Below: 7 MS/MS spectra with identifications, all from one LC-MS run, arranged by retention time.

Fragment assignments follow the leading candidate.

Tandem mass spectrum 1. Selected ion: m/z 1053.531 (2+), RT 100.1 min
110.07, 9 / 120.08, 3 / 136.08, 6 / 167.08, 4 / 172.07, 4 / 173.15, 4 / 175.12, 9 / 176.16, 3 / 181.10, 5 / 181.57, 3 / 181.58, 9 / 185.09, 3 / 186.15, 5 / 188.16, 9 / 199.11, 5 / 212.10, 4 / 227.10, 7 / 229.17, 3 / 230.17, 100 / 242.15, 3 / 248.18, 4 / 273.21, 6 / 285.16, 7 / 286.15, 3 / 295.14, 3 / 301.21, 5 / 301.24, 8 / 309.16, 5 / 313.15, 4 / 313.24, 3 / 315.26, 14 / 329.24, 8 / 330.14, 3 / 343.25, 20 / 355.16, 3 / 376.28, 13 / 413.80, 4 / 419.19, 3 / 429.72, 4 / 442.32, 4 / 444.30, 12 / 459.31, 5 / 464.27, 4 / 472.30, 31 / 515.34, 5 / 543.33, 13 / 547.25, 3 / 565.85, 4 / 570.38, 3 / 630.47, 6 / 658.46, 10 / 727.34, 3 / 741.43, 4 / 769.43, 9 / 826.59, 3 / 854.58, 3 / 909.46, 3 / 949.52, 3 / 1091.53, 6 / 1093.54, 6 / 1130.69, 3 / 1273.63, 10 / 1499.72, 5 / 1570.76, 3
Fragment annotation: Y immonium at 136.08, y1 at 175.12, intact tag at 230.17, y2-NH3 at 286.15, a1 at 315.26, b1 at 343.25, int PSYA at 419.19, a2 at 444.30, b2 at 472.30, a3 at 515.34, b3 at 543.33, int PSYAQ at 547.25, a5 at 741.43, b5 at 769.43, y7 at 909.46, b7-CH4SO at 949.52, y9 at 1093.54, y11-CH4SO at 1273.63, y13-CH4SO at 1499.72, y14-CH4SO at 1570.76
Rank 1: [TMT6plex]-LEAPEPM[Oxidation]PSYAQMLQR
Estimated probability: 90%
Mods: a TMT 6/10/11-plex tag on the N-terminus and oxidation on M7

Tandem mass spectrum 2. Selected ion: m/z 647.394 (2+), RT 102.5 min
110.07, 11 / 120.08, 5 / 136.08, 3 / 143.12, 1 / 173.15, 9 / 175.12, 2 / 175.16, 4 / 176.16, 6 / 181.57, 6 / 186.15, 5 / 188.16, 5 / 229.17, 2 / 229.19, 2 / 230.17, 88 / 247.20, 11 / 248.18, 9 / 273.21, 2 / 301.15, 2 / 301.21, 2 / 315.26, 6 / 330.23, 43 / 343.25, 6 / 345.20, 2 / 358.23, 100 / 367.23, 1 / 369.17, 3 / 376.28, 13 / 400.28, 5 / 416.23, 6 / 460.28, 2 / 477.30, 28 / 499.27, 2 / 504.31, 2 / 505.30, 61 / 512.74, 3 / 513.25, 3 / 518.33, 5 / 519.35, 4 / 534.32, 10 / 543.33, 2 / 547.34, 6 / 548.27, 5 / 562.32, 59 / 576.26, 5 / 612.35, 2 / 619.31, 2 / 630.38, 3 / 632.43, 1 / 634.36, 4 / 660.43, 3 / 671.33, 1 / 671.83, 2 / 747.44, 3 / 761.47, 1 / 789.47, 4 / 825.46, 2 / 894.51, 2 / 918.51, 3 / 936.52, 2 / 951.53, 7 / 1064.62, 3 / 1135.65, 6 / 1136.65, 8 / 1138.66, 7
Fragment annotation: F immonium at 120.08, intact tag at 230.17, a1 at 315.26, b1 at 343.25, y1 at 376.28, b2 at 400.28, a3 at 519.35, b3 at 547.34, a4 at 632.43, y3 at 634.36, b4 at 660.43, y4 at 747.44, a5 at 761.47, b5 at 789.47, y5 at 894.51, b6 at 918.51, y6 at 951.53
Rank 1: [TMT6plex]-LGFLEEK[TMT6plex]
Estimated probability: 90%
Mods: a TMT 6/10/11-plex tag on the N-terminus and a TMT 6/10/11-plex tag on K7

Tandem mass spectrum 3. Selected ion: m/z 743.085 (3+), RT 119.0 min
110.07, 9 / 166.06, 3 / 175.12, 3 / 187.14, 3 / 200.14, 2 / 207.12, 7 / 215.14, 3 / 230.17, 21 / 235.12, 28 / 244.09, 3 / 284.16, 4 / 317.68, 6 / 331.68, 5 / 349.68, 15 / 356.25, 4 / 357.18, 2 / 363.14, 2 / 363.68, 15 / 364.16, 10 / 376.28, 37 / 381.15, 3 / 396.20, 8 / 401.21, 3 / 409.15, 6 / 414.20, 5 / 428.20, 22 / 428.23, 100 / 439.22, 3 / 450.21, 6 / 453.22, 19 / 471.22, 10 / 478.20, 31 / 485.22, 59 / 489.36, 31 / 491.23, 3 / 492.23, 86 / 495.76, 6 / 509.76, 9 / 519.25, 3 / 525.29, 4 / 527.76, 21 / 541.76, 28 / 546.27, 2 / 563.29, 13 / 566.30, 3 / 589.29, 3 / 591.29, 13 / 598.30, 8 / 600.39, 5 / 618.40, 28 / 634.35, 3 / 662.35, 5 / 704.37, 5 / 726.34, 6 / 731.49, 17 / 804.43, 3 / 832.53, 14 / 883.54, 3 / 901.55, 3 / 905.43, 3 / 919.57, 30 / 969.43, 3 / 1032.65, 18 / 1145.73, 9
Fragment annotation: H immonium at 110.07, int TL-CO at 187.14, int PH-CO at 207.12, int TL at 215.14, intact tag at 230.17, int PH at 235.12, int EN at 244.09, int ENI at 357.18, int HEN-H2O at 363.14, b4^2 at 363.68, int PHE at 364.16, y1 at 376.28, int HEN at 381.15, b5^2 at 428.20, b2-CH4SO at 428.23, int PHEN at 478.20, b6^2 at 485.22, y2 at 489.36, b2 at 492.23, b3-CH4SO at 525.29, b7^2 at 541.76, b3 at 589.29, int PHENI at 591.29, b8^2 at 598.30, y3-H2O at 600.39, y3 at 618.40, b4-CH4SO at 662.35, int PHENIL at 704.37, b4 at 726.34, y4 at 731.49, y5 at 832.53, y6-H2O at 901.55, b6-CH4SO at 905.43, y6 at 919.57, b6 at 969.43, y7 at 1032.65, y8 at 1145.73
Rank 1: [TMT6plex]-M[Oxidation]DPHENILLSTLEIK[TMT6plex]
Estimated probability: 99%
Mods: a TMT 6/10/11-plex tag on the N-terminus, oxidation on M1 and a TMT 6/10/11-plex tag on K15

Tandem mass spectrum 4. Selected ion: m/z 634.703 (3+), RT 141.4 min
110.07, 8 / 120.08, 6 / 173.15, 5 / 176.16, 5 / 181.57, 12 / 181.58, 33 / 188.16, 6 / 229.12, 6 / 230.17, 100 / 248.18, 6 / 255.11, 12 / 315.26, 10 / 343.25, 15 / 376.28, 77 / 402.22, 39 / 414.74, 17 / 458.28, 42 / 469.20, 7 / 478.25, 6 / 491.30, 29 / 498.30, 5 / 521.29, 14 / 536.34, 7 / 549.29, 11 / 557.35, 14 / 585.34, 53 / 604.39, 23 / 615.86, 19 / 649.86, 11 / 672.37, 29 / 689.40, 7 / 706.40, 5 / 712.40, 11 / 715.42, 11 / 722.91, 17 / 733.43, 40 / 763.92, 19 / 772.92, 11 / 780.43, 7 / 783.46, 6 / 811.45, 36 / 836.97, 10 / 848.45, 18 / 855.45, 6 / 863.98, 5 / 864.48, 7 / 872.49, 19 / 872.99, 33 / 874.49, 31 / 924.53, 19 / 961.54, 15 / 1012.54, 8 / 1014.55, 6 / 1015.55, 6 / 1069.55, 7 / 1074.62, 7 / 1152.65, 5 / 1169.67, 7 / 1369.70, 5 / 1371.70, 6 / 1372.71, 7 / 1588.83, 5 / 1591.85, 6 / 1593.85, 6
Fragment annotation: int LD at 229.12, intact tag at 230.17, a1 at 315.26, b1 at 343.25, y1 at 376.28, b5^2 at 414.74, b2 at 458.28, y2 at 491.30, int DRIL at 498.30, b3 at 557.35, b8^2 at 585.34, y3 at 604.39, y8^2 at 615.86, b9^2 at 649.86, b4 at 672.37, b10^2 at 706.40, y4-H2O at 715.42, y10^2 at 722.91, y4 at 733.43, b11^2 at 763.92, y11^2 at 780.43, b5-NH3 at 811.45, y5 at 848.45, b6-NH3 at 924.53, y6 at 961.54, y7 at 1074.62, b8-NH3 at 1152.65, b8 at 1169.67
Rank 1: [TMT6plex]-LDVDRILDELDK[TMT6plex]
Estimated probability: 99%
Mods: a TMT 6/10/11-plex tag on the N-terminus and a TMT 6/10/11-plex tag on K12

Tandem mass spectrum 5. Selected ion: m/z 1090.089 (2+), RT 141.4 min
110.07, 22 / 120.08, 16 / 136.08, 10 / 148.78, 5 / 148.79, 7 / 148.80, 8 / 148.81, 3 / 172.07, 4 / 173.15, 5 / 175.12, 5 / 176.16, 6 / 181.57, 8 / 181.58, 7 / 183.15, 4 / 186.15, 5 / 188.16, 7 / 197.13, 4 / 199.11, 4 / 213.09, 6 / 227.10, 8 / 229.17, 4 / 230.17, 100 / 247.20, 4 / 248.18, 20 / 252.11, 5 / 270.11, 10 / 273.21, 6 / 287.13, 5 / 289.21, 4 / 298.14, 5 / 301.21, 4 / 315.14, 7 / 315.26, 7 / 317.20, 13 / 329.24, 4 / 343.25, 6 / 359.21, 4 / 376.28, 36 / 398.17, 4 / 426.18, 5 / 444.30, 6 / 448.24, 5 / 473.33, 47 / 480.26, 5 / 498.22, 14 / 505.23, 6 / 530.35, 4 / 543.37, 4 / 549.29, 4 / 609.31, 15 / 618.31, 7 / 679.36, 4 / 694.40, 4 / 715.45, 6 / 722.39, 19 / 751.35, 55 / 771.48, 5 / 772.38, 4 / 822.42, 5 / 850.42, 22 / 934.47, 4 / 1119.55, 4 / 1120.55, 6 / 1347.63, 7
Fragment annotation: F immonium at 120.08, intact tag at 230.17, int PGD at 270.11, a1 at 289.21, b1 at 317.20, y1 at 376.28, b2 at 448.24, y2 at 473.33, int PGDLD at 498.22, b3 at 549.29, b4-H2O at 618.31, b5 at 751.35, a6 at 822.42, b6 at 850.42, b11 at 1347.63
Rank 1: [TMT6plex]-SMTSDVPGDLDFLVPK[TMT6plex]
Estimated probability: 99%
Mods: a TMT 6/10/11-plex tag on the N-terminus and a TMT 6/10/11-plex tag on K16

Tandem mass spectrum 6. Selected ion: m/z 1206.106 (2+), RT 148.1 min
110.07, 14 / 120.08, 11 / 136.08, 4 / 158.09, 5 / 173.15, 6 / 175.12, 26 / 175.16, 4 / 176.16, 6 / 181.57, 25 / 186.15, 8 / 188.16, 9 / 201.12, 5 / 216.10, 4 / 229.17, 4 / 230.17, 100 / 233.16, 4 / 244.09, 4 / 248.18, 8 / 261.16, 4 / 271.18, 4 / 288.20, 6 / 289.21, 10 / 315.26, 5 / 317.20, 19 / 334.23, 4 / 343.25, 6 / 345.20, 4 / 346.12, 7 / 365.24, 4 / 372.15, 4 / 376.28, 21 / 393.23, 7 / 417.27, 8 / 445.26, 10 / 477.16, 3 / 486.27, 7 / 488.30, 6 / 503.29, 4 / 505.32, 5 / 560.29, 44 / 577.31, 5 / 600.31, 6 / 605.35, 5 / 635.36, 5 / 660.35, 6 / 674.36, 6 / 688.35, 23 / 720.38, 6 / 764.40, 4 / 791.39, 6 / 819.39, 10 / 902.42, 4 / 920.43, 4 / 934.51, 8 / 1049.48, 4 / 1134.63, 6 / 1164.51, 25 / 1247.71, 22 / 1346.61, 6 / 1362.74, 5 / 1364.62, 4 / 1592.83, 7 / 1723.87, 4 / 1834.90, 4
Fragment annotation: F immonium at 120.08, y1-NH3 at 158.09, y1 at 175.12, int LS at 201.12, int NT at 216.10, intact tag at 230.17, int LF-CO at 233.16, int QD at 244.09, int LF at 261.16, y2-NH3 at 271.18, y2 at 288.20, a1 at 289.21, b1 at 317.20, int TED at 346.12, int QDQ at 372.15, a2 at 417.27, b2 at 445.26, int MTED at 477.16, y4-NH3 at 486.27, y4 at 503.29, b3 at 560.29, y5-NH3 at 600.31, a4 at 660.35, y6 at 674.36, b4 at 688.35, a5 at 791.39, b5 at 819.39, b6-H2O at 902.42, b6 at 920.43, y8 at 934.51, b7 at 1049.48, y10 at 1134.63, b8 at 1164.51, y11 at 1247.71, b10-H2O at 1346.61, y12 at 1362.74, b10 at 1364.62, y14 at 1592.83, y15 at 1723.87, y16-NH3 at 1834.90
Rank 1: [TMT6plex]-SQDQMTEDLSLFLGNNTIR
Estimated probability: 99%
Mods: a TMT 6/10/11-plex tag on the N-terminus

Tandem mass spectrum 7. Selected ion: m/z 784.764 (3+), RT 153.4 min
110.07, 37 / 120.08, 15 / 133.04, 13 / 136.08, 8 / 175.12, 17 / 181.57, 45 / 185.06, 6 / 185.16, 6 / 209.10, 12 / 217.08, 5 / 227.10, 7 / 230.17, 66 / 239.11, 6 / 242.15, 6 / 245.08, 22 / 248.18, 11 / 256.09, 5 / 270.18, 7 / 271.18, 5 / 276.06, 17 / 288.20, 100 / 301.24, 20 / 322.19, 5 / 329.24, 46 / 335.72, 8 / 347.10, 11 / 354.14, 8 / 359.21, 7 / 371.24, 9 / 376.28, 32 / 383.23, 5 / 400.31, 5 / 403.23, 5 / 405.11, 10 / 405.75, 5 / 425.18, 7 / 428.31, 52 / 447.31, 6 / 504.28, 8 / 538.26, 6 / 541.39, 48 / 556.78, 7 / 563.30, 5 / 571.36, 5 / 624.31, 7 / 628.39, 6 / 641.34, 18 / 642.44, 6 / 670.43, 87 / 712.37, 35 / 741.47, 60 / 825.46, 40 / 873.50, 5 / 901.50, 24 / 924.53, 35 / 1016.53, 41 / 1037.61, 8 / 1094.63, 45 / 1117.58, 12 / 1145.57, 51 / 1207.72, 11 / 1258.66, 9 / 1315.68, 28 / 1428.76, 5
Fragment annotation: H immonium at 110.07, C(cam) immonium at 133.04, y1 at 175.12, int AH at 209.10, int TD at 217.08, intact tag at 230.17, int HT at 239.11, int DE at 245.08, int GIV at 270.18, y2-NH3 at 271.18, int C[Carbamidomethyl]D at 276.06, y2 at 288.20, a1 at 301.24, int LAH at 322.19, b1 at 329.24, int AC[Carbamidomethyl]D at 347.10, int HTD at 354.14, a2 at 400.31, y3 at 403.23, int C[Carbamidomethyl]DE at 405.11, int AHTD at 425.18, b2 at 428.31, y4 at 504.28, b3 at 541.39, y5-NH3 at 624.31, y5 at 641.34, a4 at 642.44, b4 at 670.43, y6 at 712.37, b5 at 741.47, y7 at 825.46, a6 at 873.50, b6 at 901.50, y8 at 924.53, b7 at 1016.53, y9 at 1037.61, y10 at 1094.63, a8 at 1117.58, b8 at 1145.57, y11 at 1207.72, b9 at 1258.66, b10 at 1315.68, b11 at 1428.76
Rank 1: [TMT6plex]-VVIEAC[Carbamidomethyl]DELGIVLAHTDLR
Estimated probability: 99%
Mods: a TMT 6/10/11-plex tag on the N-terminus and carbamidomethylation on C6

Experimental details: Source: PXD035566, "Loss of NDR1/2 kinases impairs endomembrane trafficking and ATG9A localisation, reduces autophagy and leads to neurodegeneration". Sample: Mus musculus. The study asks how loss of the kinases NDR1 and NDR2 in neurons affects brain proteostasis, endocytosis and autophagy. Hippocampi from five neuron-specific Ndr1/2 double knockout mice and five control littermates at postnatal day 20 were TMT 10-plex labelled and analysed for total proteome and phosphoproteome. Only two runs are deposited: one high-pH fraction of the total proteome acquired with two fragmentation methods. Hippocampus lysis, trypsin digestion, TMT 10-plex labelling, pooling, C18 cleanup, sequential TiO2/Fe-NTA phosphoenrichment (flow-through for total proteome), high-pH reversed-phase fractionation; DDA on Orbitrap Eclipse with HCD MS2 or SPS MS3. The sample: strain: C57BL/6J background; material: hippocampus; time: postnatal day 20; extract: total proteome (phospho-enrichment flow-through), high-pH reversed-phase fraction; tmt mix: 5 control and 5 Ndr1/2 double knockout hippocampi; fraction: high-pH fraction 4. The proteins were cleaved with trypsin. The instrument in this experiment was Orbitrap Eclipse; ions were fragmented by HCD.